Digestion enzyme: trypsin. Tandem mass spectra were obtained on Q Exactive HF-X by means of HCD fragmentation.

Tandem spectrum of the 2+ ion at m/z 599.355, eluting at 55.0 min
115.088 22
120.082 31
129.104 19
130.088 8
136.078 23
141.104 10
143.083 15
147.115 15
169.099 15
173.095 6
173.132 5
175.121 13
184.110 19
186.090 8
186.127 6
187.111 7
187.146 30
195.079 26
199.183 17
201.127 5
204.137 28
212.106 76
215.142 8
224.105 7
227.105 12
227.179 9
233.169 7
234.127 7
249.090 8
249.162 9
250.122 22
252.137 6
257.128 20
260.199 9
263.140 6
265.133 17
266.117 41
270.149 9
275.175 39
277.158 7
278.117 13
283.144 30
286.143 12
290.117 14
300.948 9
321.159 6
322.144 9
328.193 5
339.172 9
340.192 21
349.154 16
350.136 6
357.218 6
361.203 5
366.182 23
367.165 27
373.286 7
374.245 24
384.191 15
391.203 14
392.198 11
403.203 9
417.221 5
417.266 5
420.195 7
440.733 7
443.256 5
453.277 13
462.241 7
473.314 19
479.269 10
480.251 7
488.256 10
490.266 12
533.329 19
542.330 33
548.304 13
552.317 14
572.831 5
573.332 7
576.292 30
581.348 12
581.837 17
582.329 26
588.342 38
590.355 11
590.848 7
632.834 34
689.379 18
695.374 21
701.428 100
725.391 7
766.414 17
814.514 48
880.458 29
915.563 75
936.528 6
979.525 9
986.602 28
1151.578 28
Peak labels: 147.115 y1+ +K, 204.137 y2+ +G, 275.175 y3+ +A, 374.245 y4+ +V, 473.314 y5+ +V, 588.342 y6+ +D, 701.428 y7+ +L, 814.514 y8+ +I, 915.563 y9+ +T, 986.602 y10+ +A, 542.330 y11++ +P, 212.106 b2+ +NP, 283.144 b3+ +A, 384.191 b4+ +T, 725.391 b7+ +ILD, 129.104 y1-H2O+, 130.088 y1-NH3+, 186.127 y2-H2O+, 187.111 y2-NH3+, 357.218 y4-NH3+, 533.329 y11-H2O++, 195.079 b2-NH3+, 265.133 b3-H2O+, 266.117 b3-NH3+, 366.182 b4-H2O+, 367.165 b4-NH3+, 479.269 b5-H2O+, 480.251 b5-NH3+, 184.110 a2+, 141.104 PA-CO internal, 169.099 PA internal, 173.095 AT internal, 187.146 TI-CO internal, 199.183 IL-CO internal, 215.142 TI internal, 227.179 IL internal, 252.137 PAT-H2O internal, 270.149 PAT internal, 328.193 LDV internal, 443.256 TILD internal
Putative IDs: {"NPATILDVVAGK": "99%"}
Modified residues: none
Elemental formula: C53H92N14O17
Theoretical neutral mass: 1196.6765 Da
Matched intensity: 55%
Bonds covered: 11 of 11
Neutral mass: 1196.695 Da
Order not shown by the fragments: none